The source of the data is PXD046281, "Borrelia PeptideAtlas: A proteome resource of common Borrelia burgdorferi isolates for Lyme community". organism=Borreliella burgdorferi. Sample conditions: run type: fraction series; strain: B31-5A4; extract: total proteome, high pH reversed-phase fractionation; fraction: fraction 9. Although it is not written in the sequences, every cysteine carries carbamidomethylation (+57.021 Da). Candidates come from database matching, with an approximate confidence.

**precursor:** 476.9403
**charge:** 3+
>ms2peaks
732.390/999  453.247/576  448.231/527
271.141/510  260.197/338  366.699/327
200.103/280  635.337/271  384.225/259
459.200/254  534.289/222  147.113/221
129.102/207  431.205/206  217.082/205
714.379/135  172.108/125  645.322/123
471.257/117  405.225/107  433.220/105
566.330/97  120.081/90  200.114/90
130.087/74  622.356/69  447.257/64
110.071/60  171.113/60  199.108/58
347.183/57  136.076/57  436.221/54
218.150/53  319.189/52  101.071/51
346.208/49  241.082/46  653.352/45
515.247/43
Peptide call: not identified